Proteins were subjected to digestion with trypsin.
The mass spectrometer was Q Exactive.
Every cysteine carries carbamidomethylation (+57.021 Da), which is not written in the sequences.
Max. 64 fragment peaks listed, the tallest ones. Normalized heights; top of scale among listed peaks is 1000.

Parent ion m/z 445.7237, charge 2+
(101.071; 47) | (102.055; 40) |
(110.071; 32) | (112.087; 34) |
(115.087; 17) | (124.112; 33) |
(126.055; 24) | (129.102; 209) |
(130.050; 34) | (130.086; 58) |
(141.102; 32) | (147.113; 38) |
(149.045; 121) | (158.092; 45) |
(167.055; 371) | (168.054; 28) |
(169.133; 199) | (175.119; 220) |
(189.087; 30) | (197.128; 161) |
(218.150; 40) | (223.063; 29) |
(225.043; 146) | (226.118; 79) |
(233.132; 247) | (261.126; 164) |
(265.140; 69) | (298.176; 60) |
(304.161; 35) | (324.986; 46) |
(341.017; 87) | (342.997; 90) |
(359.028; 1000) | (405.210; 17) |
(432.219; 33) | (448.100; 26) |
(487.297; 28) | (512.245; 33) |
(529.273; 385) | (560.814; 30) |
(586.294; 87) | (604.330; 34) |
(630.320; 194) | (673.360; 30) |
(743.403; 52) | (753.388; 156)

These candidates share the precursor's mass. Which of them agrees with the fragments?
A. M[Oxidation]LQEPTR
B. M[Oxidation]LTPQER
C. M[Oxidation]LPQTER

B, peptide M[Oxidation]LTPQER. The counts of b and y ions that match are 4 for A, 8 for B and 6 for C.

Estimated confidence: 0.99
Ions assigned: Imm-Q at 101.071 | Imm-E at 102.055 | Imm-R-NH3 at 112.087 | y1-NH3+ at 158.092 | y1+ at 175.119 | b2-CH4SO+ at 197.128 | a2+ at 233.132 | b2+ at 261.126 | y4++ at 265.140 | b3-CH4SO+ at 298.176 | y2+ at 304.161 | y3+ at 432.219 | y4-NH3+ at 512.245 | y4+ at 529.273 | y5+ at 630.320 | y6+ at 743.403